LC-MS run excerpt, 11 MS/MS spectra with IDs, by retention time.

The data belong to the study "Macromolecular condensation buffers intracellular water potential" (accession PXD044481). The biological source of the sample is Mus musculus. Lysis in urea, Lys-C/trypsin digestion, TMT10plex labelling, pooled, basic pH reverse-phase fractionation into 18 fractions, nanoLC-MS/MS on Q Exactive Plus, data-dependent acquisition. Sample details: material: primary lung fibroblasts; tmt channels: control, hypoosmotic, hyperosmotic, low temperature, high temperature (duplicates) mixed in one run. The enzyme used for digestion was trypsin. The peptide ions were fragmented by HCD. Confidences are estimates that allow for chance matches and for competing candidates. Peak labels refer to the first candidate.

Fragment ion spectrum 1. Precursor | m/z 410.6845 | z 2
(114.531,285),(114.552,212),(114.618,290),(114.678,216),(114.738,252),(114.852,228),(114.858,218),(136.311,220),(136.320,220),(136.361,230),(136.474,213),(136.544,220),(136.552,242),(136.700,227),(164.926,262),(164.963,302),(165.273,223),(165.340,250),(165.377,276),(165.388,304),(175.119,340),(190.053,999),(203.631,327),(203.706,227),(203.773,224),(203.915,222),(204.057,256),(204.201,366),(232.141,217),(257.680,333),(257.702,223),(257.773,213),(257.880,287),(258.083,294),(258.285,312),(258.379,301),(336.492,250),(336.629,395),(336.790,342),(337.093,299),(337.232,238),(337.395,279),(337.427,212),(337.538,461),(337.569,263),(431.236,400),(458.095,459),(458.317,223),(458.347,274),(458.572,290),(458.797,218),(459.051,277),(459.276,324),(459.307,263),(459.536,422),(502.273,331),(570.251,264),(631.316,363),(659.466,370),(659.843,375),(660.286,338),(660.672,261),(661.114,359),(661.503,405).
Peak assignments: y1 +R at 175.119; y2 +G at 232.141; y4 +AQ at 431.236; y5 +A at 502.273; y6 +E at 631.316; b1 +(+42.01)-M(+15.99) at 190.053
Rank 1: (+42.01)-M(+15.99)EAAQGR [90%]
Mods: acetylation on the N-terminus and oxidation on M1
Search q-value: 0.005

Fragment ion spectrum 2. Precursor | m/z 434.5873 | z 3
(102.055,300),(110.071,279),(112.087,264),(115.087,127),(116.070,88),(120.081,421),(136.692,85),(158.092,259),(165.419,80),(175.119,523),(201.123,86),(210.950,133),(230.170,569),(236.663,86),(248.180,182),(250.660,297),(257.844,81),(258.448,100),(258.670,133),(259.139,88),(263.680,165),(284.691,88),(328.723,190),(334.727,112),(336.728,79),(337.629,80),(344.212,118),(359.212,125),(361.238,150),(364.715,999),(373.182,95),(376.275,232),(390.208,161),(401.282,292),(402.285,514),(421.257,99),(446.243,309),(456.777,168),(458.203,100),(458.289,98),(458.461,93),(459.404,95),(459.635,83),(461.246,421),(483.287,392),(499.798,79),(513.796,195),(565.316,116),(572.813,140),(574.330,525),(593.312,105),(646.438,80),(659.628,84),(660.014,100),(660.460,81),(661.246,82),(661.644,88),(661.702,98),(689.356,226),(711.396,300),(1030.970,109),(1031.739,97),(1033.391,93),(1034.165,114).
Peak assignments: y1 +R at 175.119; y3 +NT at 390.208; y4 +A at 461.246; y5 +I at 574.330; y6 +D at 689.356; b1 +(+229.16)-N at 344.212; b2 2+ +R at 250.660; b4 2+ +ID at 364.715; b5 2+ +I at 421.257; b6 2+ +A at 456.777; b7 2+ +N at 513.796; y1-NH3 at 158.092; y2-NH3 at 259.139; y3-NH3 at 373.182; b2-NH3 at 483.287; b4-NH3 at 711.396; immonium R-NH3 at 112.087; tag ion at 230.170
Rank 1: (+229.16)-NRIDIANTR [99%]
Mods: a TMT 6/10/11-plex tag on the N-terminus
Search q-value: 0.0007

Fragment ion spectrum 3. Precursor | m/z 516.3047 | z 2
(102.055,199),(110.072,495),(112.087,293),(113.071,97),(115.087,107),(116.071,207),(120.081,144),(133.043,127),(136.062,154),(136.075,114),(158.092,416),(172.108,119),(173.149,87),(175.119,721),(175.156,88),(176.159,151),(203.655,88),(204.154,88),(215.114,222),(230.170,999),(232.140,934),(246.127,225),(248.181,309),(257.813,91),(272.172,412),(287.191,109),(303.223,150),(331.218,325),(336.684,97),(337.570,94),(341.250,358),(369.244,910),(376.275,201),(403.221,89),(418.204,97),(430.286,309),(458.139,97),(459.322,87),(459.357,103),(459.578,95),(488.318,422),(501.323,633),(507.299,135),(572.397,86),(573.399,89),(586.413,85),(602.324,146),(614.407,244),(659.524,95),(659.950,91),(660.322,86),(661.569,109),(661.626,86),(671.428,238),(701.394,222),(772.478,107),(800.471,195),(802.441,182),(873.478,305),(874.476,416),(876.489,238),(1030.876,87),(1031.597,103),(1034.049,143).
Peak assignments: y1 +R at 175.119; y2 +G at 232.140; y4 +GE at 418.204; y6 +AI at 602.324; y7 +V at 701.394; b1 +(+229.16)-T at 331.218; b2 +V at 430.286; b3 +A at 501.323; b4 +I at 614.407; b5 +G at 671.428; b6 +E at 800.471; y1-NH3 at 158.092; y2-NH3 at 215.114; a1 at 303.223; a4 at 586.413; a6 at 772.478; prec-H2O 2+ at 507.299; prec at 1031.597; immonium E at 102.055; immonium R-NH3 at 112.087; tag ion at 230.170
Rank 1: (+229.16)-TVAIGEGR [99%]
Mods: a TMT 6/10/11-plex tag on the N-terminus
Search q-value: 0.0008

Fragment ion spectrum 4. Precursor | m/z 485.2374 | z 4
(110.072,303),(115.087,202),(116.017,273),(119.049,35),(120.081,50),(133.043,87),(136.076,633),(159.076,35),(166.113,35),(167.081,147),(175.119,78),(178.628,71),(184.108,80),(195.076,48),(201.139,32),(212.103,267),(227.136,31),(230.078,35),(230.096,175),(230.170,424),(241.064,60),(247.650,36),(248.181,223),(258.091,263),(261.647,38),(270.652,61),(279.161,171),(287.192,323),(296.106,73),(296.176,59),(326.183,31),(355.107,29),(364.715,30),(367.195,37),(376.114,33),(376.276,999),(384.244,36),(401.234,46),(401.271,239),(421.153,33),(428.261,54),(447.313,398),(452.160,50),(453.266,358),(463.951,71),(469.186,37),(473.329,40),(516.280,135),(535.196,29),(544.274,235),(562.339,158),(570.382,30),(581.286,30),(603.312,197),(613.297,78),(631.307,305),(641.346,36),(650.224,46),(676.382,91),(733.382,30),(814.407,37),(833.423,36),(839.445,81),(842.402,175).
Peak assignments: y1 +K(+229.16) at 376.276; y2 +A at 447.313; y3 +D at 562.339; y4 +N at 676.382; y5 +Y at 839.445; b1 +(+229.16)-G at 287.192; b2 +P at 384.244; b3 +C(+57.02) at 544.274; b4 +S at 631.307; b6 +PN at 842.402; b4-H2O at 613.297; a3 at 516.280; a4 at 603.312; a6 at 814.407; internal PN-CO at 184.108; internal PN at 212.103; internal ND at 230.078; internal PC(+57.02)-CO at 230.096; internal PC(+57.02) at 258.091; internal PC(+57.02)Y at 421.153; internal PNPC(+57.02) at 469.186; internal NPC(+57.02)Y at 535.196; internal PC(+57.02)YND at 650.224; immonium C(cam) at 133.043; immonium Y at 136.076; tag ion at 230.170
Rank 1: (+229.16)-GPC(+57.02)SPNPC(+57.02)YNDAK(+229.16) [99%]
Mods: a TMT 6/10/11-plex tag on the N-terminus, carbamidomethylation on C3, carbamidomethylation on C8 and a TMT 6/10/11-plex tag on K13
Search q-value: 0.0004

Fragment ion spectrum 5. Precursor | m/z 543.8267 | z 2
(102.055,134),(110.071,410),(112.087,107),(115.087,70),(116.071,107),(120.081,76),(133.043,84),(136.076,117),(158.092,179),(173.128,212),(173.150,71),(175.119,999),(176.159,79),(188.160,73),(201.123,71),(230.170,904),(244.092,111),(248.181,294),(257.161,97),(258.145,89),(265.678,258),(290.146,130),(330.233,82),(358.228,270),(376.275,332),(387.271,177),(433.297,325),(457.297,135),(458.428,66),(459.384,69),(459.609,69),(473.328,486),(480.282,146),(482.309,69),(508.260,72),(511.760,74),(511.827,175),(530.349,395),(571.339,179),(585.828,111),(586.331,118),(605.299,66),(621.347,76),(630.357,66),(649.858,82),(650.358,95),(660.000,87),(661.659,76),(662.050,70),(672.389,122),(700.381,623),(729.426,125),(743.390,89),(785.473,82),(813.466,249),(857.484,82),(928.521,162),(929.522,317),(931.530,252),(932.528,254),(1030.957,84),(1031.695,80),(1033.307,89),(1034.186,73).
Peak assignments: y1 +R at 175.119; y3 +LV at 387.271; y5 +NE at 630.357; y6 +V at 729.426; b1 +(+229.16)-Q at 358.228; b2 +V at 457.297; b3 +N at 571.339; b4 +E at 700.381; b5 +L at 813.466; y1-NH3 at 158.092; y2-NH3 at 257.161; a1 at 330.233; a4 at 672.389; a5 at 785.473; immonium E at 102.055; immonium R-NH3 at 112.087; tag ion at 230.170
Rank 1: (+229.16)-QVNELVR [99%]
Mods: a TMT 6/10/11-plex tag on the N-terminus
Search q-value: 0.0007

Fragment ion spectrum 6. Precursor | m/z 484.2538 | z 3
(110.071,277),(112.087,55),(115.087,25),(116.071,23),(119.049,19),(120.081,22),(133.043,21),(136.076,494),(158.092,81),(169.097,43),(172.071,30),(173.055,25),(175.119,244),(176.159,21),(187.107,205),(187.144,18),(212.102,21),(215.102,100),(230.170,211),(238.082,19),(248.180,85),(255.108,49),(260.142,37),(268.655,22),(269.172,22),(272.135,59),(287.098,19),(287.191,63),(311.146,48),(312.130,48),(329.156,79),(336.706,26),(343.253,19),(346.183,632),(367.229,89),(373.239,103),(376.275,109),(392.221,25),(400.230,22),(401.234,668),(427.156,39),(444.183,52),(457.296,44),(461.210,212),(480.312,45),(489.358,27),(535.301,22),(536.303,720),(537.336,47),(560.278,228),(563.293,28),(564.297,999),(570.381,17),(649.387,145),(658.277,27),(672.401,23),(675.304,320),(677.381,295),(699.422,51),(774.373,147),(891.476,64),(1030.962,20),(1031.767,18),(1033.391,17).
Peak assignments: y1 +R at 175.119; y3 +GN at 346.183; y4 +D at 461.210; y5 +V at 560.278; y6 +D at 675.304; y7 +V at 774.373; b1 +(+229.16)-G at 287.191; b2 +N at 401.234; b3 +Y at 564.297; b4 +L at 677.381; b6 +VD at 891.476; y1-NH3 at 158.092; y2-NH3 at 272.135; y3-NH3 at 329.156; y4-NH3 at 444.183; y6-NH3 at 658.277; a2 at 373.239; a3 at 536.303; a4 at 649.387; internal GN at 172.071; internal DG at 173.055; internal VD-CO at 187.107; internal VD at 215.102; internal DGN at 287.098; immonium R-NH3 at 112.087; immonium Y at 136.076; tag ion at 230.170
Rank 1: (+229.16)-GNYLVDVDGNR [99%]
Mods: a TMT 6/10/11-plex tag on the N-terminus
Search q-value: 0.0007

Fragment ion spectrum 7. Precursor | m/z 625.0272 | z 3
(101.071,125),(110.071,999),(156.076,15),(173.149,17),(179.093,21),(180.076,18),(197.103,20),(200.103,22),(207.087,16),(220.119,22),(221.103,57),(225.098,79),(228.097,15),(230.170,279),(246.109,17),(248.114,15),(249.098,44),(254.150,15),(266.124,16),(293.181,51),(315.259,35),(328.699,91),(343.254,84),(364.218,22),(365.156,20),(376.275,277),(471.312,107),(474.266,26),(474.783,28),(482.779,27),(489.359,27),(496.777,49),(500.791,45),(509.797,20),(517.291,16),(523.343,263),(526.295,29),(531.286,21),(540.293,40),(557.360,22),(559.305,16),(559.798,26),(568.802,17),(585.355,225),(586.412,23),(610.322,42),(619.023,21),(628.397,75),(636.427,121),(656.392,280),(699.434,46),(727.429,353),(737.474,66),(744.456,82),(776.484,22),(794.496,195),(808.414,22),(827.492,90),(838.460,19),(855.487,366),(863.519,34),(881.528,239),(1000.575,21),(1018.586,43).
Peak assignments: y1 +K(+229.16) at 376.275; y2 +F at 523.343; y3 +L at 636.427; y4 +T at 737.474; y5 +G at 794.496; y6 +S at 881.528; y7 +H at 1018.586; y7 2+ at 509.797; b1 +(+229.16)-L at 343.254; b2 +Q at 471.312; b3 +N at 585.355; b4 +A at 656.392; b5 +A at 727.429; b6 +Q at 855.487; b7 2+ +H at 496.777; b8 2+ +S at 540.293; b9 2+ +G at 568.802; y5-H2O at 776.484; y6-H2O at 863.519; y7-H2O at 1000.575; y7-H2O 2+ at 500.791; b6-NH3 at 838.460; b8-H2O 2+ at 531.286; b9-H2O 2+ at 559.798; b10-H2O 2+ at 610.322; a1 at 315.259; a3 at 557.360; a4 at 628.397; a5 at 699.434; a6 at 827.492; prec-H2O 3+ at 619.023; internal HS-CO at 197.103; internal AQ at 200.103; internal HS-H2O at 207.087; internal HS at 225.098; internal SGT-H2O at 228.097; internal SGT at 246.109; internal QH at 266.124; immonium Q at 101.071; immonium H at 110.071; tag ion at 230.170
Rank 1: (+229.16)-LQNAAQHSGTLFK(+229.16) [99%]
Mods: a TMT 6/10/11-plex tag on the N-terminus and a TMT 6/10/11-plex tag on K13
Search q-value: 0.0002

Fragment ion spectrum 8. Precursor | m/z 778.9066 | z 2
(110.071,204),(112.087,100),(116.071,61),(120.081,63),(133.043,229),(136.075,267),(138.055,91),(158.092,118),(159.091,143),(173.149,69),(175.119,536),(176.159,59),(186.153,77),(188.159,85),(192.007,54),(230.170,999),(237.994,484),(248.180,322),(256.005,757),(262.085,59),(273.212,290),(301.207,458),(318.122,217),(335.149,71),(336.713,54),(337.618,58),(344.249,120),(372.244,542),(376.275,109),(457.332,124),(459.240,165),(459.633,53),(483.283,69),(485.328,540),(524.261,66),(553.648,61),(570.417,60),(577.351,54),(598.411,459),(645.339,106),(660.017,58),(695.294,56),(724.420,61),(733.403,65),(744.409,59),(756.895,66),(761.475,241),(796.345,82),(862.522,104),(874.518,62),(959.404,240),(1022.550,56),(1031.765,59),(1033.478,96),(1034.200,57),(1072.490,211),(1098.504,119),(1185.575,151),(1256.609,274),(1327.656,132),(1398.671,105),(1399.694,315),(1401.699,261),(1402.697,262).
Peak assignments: y1 +R at 175.119; y2 +C(+57.02) at 335.149; y5 +C(+57.02)TV at 695.294; y6 +T at 796.345; y7 +Y at 959.404; y8 +I at 1072.490; y9 +L at 1185.575; y10 +A at 1256.609; b1 +(+229.16)-A at 301.207; b2 +A at 372.244; b3 +L at 485.328; b4 +I at 598.411; b5 +Y at 761.475; b6 +T at 862.522; b7 +C(+57.02) at 1022.550; y1-NH3 at 158.092; y2-NH3 at 318.122; a1 at 273.212; a2 at 344.249; a3 at 457.332; a4 at 570.417; internal TC(+57.02) at 262.085; immonium R-NH3 at 112.087; immonium C(cam) at 133.043; immonium Y at 136.075; tag ion at 230.170
Rank 1: (+229.16)-AALIYTC(+57.02)TVC(+57.02)R [99%]
Mods: a TMT 6/10/11-plex tag on the N-terminus, carbamidomethylation on C7 and carbamidomethylation on C10
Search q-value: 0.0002

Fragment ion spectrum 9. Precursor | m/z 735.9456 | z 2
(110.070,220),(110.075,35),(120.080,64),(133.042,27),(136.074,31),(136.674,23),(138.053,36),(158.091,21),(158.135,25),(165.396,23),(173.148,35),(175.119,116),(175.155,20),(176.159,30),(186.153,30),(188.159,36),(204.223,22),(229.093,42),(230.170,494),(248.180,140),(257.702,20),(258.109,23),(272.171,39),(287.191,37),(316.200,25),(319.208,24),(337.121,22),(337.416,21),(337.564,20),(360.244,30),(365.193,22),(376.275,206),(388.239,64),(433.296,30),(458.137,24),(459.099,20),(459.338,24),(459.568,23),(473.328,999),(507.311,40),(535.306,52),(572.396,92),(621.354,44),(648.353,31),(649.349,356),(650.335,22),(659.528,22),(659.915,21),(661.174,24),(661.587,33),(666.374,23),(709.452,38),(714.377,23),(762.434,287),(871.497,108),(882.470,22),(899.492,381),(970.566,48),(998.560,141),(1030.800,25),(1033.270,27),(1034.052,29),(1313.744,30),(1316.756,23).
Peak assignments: y1 +K(+229.16) at 376.275; y2 +P at 473.328; y3 +V at 572.396; y4 +H at 709.452; b1 +(+229.16)-G at 287.191; b2 +T at 388.239; b3 +F at 535.306; b4 +N at 649.349; b5 +I at 762.434; b6 +H at 899.492; b7 +V at 998.560; b6-NH3 at 882.470; a2 at 360.244; a3 at 507.311; a4 at 621.354; a6 at 871.497; a7 at 970.566; internal NIH at 365.193; immonium H at 110.070; immonium F at 120.080; tag ion at 230.170
Rank 1: (+229.16)-GTFNIHVPK(+229.16) [99%]
Mods: a TMT 6/10/11-plex tag on the N-terminus and a TMT 6/10/11-plex tag on K9
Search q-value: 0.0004

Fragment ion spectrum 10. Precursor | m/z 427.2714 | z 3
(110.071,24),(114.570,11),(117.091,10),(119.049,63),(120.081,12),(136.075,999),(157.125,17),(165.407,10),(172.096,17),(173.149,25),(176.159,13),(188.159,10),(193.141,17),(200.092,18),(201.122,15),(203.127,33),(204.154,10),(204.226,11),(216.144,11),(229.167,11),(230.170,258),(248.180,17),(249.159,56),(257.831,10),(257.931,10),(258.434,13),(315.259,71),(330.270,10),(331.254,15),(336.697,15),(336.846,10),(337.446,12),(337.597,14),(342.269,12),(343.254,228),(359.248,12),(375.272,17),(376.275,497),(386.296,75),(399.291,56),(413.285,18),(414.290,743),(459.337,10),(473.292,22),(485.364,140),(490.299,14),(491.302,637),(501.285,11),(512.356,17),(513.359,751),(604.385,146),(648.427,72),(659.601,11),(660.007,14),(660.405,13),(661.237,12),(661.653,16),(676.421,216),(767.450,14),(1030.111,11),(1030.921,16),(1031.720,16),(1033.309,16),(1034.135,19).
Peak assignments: y1 +K(+229.16) at 376.275; y2 +D at 491.302; y3 +I at 604.385; y4 +Y at 767.450; b1 +(+229.16)-L at 343.254; b2 +A at 414.290; b3 +V at 513.359; b4 +Y at 676.421; y1-NH3 at 359.248; y2-H2O at 473.292; a1 at 315.259; a2 at 386.296; a3 at 485.364; a4 at 648.427; immonium Y at 136.075; tag ion at 230.170
Rank 1: (+229.16)-LAVYIDK(+229.16) [99%]
Mods: a TMT 6/10/11-plex tag on the N-terminus and a TMT 6/10/11-plex tag on K7
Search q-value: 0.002

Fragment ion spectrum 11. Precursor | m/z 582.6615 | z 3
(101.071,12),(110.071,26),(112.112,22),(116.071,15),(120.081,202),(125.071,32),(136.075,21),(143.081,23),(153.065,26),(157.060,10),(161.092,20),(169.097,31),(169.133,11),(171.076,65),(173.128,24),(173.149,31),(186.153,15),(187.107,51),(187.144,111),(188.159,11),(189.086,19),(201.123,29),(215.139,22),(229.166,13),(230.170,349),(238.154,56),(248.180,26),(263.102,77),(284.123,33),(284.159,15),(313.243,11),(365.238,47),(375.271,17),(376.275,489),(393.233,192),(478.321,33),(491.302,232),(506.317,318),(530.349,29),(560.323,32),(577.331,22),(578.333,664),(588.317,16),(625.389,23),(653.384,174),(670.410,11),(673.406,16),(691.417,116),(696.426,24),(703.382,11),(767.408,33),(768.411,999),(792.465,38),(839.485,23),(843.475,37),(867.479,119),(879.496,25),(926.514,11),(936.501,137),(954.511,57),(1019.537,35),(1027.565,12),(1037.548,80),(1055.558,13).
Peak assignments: y1 +K(+229.16) at 376.275; y2 +D at 491.302; y3 +S at 578.333; y4 +L at 691.417; y5 +T at 792.465; y6 +S at 879.496; b1 +(+229.16)-Y at 393.233; b2 +L at 506.317; b3 +F at 653.384; b4 +D at 768.411; b5 +V at 867.479; b6 +S at 954.511; b7 +T at 1055.558; y3-H2O at 560.323; y4-H2O at 673.406; b6-H2O at 936.501; b7-H2O at 1037.548; a1 at 365.238; a2 at 478.321; a3 at 625.389; a5 at 839.485; a6 at 926.514; a7 at 1027.565; internal ST-CO at 161.092; internal VS-H2O at 169.097; internal ST-H2O at 171.076; internal LS-CO at 173.128; internal VS at 187.107; internal TL-CO at 187.144; internal ST at 189.086; internal LS at 201.123; internal TL at 215.139; internal FD at 263.102; immonium F at 120.081; immonium Y at 136.075; tag ion at 230.170
Rank 1: (+229.16)-YLFDVSTLSDK(+229.16) [99%]
Mods: a TMT 6/10/11-plex tag on the N-terminus and a TMT 6/10/11-plex tag on K11
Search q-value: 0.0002